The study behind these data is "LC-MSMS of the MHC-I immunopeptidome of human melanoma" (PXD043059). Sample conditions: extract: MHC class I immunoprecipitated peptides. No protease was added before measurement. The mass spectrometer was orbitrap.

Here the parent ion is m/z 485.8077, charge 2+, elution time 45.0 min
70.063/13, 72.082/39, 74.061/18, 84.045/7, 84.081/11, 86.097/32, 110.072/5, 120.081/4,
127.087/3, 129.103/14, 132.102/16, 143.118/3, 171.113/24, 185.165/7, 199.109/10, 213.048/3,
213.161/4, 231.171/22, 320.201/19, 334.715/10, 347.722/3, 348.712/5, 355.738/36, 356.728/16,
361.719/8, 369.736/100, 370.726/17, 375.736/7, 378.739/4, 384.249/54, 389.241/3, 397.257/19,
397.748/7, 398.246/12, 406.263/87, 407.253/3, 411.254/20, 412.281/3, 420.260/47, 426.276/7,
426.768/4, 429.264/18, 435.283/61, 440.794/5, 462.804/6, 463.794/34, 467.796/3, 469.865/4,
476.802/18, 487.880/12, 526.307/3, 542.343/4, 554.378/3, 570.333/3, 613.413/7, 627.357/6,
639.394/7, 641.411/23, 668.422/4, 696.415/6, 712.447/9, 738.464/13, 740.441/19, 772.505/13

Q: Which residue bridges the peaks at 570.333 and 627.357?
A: The peaks are 57.024 apart, matching glycine (G) with residue mass 57.021.

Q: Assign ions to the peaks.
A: {"y1 +L": 132.10, "y2 +V": 231.17, "y7": 772.51, "y8^2 +P": 435.28, "b2 +TP": 199.11, "b5 +SRK": 570.33, "b6 +G": 627.36, "b7 +L": 740.44, "b7^2": 370.73, "b8^2 +V": 420.26, "y2-H2O": 213.16, "y8-H2O^2": 426.28, "y8-NH3^2": 426.77, "b7-H2O^2": 361.72, "b8-H2O^2": 411.25, "a1": 74.06, "a2": 171.11, "a5": 542.34, "a7": 712.45, "precursor-H2O^2": 476.80, "int PSRKG": 526.31, "int PSRKGL": 639.39, "Imm-P": 70.06, "Imm-V": 72.08, "Imm-K-NH3": 84.08, "Imm-L/I": 86.10}

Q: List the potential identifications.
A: TPSRKGLVL
Confidence: near certain

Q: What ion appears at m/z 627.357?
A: Peak at m/z 627.357, assigned b6: the first 6 residues (TPSRKG), charge 1+.

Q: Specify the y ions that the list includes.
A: y1, y2, y7 and y8.

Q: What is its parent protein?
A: Sentrin-specific protease 3 (SENP3, Q9H4L4), residues 353 to 361.